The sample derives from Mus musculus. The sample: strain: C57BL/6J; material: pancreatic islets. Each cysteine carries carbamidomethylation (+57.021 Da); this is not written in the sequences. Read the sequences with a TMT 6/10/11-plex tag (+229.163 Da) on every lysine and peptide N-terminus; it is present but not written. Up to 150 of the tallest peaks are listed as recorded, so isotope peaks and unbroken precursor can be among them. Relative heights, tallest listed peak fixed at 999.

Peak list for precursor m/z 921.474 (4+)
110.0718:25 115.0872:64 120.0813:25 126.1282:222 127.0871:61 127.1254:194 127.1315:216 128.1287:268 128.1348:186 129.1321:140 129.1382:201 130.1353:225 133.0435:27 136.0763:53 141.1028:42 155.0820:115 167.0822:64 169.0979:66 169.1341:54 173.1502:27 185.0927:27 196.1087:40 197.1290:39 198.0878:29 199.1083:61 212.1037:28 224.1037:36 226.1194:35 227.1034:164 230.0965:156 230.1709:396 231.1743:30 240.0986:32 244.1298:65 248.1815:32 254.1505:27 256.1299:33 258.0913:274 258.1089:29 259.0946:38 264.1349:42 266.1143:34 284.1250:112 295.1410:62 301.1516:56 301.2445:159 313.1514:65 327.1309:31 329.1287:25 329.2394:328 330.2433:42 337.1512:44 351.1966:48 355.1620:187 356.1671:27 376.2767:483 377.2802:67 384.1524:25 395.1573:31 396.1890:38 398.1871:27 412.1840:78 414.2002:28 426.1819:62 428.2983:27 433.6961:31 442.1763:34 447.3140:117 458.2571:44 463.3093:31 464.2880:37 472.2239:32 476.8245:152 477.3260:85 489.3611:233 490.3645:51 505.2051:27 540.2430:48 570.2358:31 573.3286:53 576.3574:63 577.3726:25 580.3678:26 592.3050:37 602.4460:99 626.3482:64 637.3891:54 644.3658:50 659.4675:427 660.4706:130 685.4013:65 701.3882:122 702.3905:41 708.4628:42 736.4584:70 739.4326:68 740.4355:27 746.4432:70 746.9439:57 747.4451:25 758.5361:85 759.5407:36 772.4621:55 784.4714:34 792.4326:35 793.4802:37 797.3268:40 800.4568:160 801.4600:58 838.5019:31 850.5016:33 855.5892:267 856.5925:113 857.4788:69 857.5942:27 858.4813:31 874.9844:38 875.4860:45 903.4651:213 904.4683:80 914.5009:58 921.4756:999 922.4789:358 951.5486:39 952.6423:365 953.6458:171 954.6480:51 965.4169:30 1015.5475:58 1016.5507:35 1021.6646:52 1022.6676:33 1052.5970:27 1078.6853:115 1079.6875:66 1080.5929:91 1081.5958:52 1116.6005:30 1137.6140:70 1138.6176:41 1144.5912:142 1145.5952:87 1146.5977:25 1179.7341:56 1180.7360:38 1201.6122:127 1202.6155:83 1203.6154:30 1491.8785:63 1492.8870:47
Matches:
1. VPM(+15.99)AGVGGTEGPEQLPAPCPSQTGS(+79.97)PPVGLIK (98%)
Chemical formula: C152[13C]8H263N38[15N]2O52PS2; Intensity explained: 83%; Backbone bonds with an ion: 17 of 31; Source protein: Ataxin-2-like protein (Atxn2l, Q7TQH0); Observed mass: 3681.867 Da; Order not fixed by the main ion series: P2-M3, P12-S25
Marked peaks:
126.13: tag reporter
127.09: internal-GP-CO
127.13: tag reporter
127.13: tag reporter
128.13: tag reporter
128.13: tag reporter
129.13: tag reporter
129.14: tag reporter
130.14: tag reporter
133.04: imm. C(cam)
141.10: internal-PA-CO
155.08: internal-GP
167.08: internal-PS-H2O
169.10: internal-PA
169.13: internal-PV-CO
185.09: internal-PS
197.13: internal-PV
199.11: internal-PE-CO
227.10: internal-PE
230.10: internal-PC-CO
230.17: intact tag
231.17: intact tag isotope
240.10: internal-EQ-H2O
254.15: internal-PVG
258.09: internal-PC
258.11: internal-EQ
259.09: internal-PC isotope
266.11: internal-EGP-H2O
284.13: internal-EGP
295.14: internal-PSQ-H2O
301.24: a1
313.15: internal-PSQ
329.13: internal-APC
329.24: b1
330.24: b1 isotope
337.15: internal-PEQ-H2O
355.16: internal-PEQ
356.17: internal-PEQ isotope
376.28: y1
377.28: y1 isotope
412.18: internal-GPEQ
414.20: internal-PSQT
426.18: internal-PAPC
428.30: y6++
442.18: internal-PCPS
464.29: internal-PPVGL
472.22: internal-PM(+15.99)AGV
476.82: y7++
477.33: y7++ isotope
489.36: y2
490.36: y2 isotope
570.24: internal-PCPSQ
573.33: b3
577.37: internal-PPVGLI
580.37: b4-CH4SO
602.45: y3
637.39: b5-CH4SO
644.37: b4
659.47: y4
660.47: y4 isotope
701.39: b5
702.39: b5 isotope
736.46: b6-CH4SO
746.44: y13-H3PO4++
746.94: y13-H3PO4++ isotope
747.45: y13-H3PO4++ 2nd isotope
758.54: y5
759.54: y5 isotope
772.46: a6
793.48: b7-CH4SO
800.46: b6
801.46: b6 isotope
850.50: b8-CH4SO
855.59: y6
856.59: y6 isotope
857.48: b7
857.59: y6 2nd isotope
858.48: b7 isotope
874.98: y15-H3PO4++
875.49: y15-H3PO4++ isotope
914.50: b8
921.48: precursor++++
951.55: b9-CH4SO
952.64: y7
953.65: y7 isotope
954.65: y7 2nd isotope
1015.55: b9
1016.55: b9 isotope
1021.66: y8-H3PO4
1022.67: y8-H3PO4 isotope
1078.69: y9-H3PO4
1079.69: y9-H3PO4 isotope
1080.59: b10-CH4SO
1081.60: b10-CH4SO isotope
1116.60: a10
1137.61: b11-CH4SO
1138.62: b11-CH4SO isotope
1144.59: b10
1145.60: b10 isotope
1146.60: b10 2nd isotope
1179.73: y10-H3PO4
1180.74: y10-H3PO4 isotope
1201.61: b11
1202.62: b11 isotope
1203.62: b11 2nd isotope
1491.88: y13-H3PO4
1492.89: y13-H3PO4 isotope